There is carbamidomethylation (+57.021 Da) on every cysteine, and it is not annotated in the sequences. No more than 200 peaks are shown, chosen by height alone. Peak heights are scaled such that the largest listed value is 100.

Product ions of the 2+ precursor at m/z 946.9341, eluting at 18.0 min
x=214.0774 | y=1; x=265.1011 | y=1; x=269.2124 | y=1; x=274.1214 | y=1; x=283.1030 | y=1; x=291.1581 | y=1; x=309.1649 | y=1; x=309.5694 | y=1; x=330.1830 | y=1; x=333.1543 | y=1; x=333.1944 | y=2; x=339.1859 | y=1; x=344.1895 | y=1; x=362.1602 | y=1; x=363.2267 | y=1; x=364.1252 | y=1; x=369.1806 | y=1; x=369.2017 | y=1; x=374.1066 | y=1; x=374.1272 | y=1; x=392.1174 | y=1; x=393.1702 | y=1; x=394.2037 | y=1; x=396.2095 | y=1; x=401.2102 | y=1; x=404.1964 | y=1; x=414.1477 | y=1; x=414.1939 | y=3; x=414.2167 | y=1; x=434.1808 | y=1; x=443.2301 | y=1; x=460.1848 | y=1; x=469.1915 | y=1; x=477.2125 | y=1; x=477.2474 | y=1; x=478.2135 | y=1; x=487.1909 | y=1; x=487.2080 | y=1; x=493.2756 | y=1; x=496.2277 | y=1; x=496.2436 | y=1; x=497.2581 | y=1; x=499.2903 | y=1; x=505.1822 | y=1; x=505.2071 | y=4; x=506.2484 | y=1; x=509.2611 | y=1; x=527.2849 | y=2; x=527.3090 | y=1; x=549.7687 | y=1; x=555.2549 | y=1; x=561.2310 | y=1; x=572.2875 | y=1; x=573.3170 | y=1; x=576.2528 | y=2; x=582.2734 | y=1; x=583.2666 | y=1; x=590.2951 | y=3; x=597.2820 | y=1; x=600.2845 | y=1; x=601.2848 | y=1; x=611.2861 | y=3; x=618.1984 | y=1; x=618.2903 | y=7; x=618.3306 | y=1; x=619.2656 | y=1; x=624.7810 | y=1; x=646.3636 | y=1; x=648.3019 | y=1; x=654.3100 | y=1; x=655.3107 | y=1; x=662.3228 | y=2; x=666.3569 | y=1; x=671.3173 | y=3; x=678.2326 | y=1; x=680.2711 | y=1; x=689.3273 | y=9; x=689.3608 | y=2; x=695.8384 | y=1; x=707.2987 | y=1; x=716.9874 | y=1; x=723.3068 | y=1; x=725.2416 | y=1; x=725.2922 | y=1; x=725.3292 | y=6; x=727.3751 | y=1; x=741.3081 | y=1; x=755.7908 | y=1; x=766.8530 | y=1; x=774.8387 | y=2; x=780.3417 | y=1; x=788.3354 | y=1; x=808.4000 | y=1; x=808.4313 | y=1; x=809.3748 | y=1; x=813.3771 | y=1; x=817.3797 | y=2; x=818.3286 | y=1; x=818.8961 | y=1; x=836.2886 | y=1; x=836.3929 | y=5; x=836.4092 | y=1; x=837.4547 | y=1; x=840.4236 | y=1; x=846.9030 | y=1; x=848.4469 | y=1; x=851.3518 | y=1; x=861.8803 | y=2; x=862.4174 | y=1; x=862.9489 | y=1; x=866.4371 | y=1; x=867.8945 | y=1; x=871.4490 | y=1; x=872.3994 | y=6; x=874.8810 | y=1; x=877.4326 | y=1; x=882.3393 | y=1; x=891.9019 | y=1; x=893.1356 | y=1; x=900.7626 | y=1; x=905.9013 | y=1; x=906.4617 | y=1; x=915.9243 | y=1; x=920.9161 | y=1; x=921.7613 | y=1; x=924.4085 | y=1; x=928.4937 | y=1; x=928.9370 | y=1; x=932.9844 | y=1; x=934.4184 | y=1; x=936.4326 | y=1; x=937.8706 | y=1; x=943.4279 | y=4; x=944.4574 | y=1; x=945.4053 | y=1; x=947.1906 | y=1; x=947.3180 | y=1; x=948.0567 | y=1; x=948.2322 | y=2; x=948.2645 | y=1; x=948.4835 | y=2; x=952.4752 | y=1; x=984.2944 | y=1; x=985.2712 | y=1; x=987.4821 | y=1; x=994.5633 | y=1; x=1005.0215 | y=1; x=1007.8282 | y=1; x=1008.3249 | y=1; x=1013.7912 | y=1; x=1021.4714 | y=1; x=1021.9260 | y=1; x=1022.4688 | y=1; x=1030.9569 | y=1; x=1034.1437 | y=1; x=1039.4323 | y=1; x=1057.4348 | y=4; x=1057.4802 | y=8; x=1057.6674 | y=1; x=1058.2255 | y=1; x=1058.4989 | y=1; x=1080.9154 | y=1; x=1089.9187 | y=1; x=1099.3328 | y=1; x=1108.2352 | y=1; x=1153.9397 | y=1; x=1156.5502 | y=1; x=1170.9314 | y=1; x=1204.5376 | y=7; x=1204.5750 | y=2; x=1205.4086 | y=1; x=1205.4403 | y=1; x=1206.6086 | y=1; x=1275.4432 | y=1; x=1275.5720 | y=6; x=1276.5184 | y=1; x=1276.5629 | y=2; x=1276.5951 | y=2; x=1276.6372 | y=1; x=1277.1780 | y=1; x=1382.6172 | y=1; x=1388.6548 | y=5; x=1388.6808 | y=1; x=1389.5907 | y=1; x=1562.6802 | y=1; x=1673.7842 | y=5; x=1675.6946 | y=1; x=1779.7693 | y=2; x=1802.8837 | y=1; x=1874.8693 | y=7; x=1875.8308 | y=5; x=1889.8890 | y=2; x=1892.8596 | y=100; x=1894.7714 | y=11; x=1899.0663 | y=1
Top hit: IGSSCIAFNAFNDYWK
P(correct): 0.99
Mass error: -1.4 ppm
Cleavages seen: 12 of 15
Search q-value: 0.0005
Residues whose order the peaks leave open: D13-Y14, W15-K16
Ion assignments:
ion	m/z
internal AFN	333.1543
y2	333.1944
a5	477.2125
a5 isotope	478.2135
b5-H2O	487.1909
b5	505.2071
a6	590.2951
b6-H2O	600.2845
y4	611.2861
b6	618.2903
b7-H2O	671.3173
b7	689.3273
y5	725.3292
y12++	774.8387
a8	808.4000
y13-H2O++	809.3748
b8	836.3929
y14++	861.8803
y6	872.3994
y7	943.4279
b10	1021.4714
b10 isotope	1022.4688
y8	1057.4802
y9	1204.5376
y10	1275.5720
y11	1388.6548
y15	1779.7693
prec	1892.8596

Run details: Proteolysis: trypsin. Acquired on autoflex with CID.